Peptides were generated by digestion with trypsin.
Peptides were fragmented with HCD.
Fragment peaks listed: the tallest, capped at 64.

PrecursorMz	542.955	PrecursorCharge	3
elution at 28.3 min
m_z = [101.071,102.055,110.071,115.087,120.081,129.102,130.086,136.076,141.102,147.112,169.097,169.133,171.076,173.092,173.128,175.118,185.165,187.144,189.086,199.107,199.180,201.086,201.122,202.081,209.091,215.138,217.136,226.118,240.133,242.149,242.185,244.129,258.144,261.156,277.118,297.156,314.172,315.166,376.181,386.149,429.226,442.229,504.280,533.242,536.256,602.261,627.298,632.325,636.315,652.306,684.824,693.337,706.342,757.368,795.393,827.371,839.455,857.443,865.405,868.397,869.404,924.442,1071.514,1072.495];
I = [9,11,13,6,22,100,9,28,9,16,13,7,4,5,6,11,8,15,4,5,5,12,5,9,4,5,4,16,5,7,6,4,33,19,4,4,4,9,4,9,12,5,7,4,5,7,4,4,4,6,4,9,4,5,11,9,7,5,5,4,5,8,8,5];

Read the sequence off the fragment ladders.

With a charge of 3+, the precursor at m/z 542.955 amounts to 1625.843 Da as a neutral molecule.

y series | from C-terminus | start H2O + H+ (19.018):
y1 147.112: +128.094 = K
y2 261.156: +114.044 = N
y3 376.181: +115.025 = maybe D
y4 504.280: +128.099 = K
y5 632.325: +128.045 = Q
y6 795.393: +163.068 = Y
y7 924.442: +129.049 = E
y8 1071.514: +147.072 = F
Step from the last y ion to MH+: 555.34 = an unassigned stretch

That gives (555.34 Da)FEYQK(115.025 Da)NK; these steps do not settle the rest.

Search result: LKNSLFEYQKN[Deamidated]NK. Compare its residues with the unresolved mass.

555.34 Da is LKNSL, whose residues add up to 555.338.
115.025 Da is N[Deamidated], whose residues add up to 115.027.
Whole peptide: calculated 1625.841 Da, measured 1625.843.

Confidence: 0.95
Ions assigned: 101.071 immonium Q, 102.055 immonium E, 120.081 immonium F, 129.102 y1-H2O, 130.086 y1-NH3, 136.076 immonium Y, 147.112 y1, 242.185 b2, 244.129 y2-NH3, 261.156 y2, 297.156 int. NSL-H2O, 315.166 int. NSL, 376.181 y3, 504.280 y4, 536.256 y8 2+, 632.325 y5, 636.315 y10 2+, 684.824 y11-NH3 2+, 693.337 y11 2+, 795.393 y6, 924.442 y7, 1071.514 y8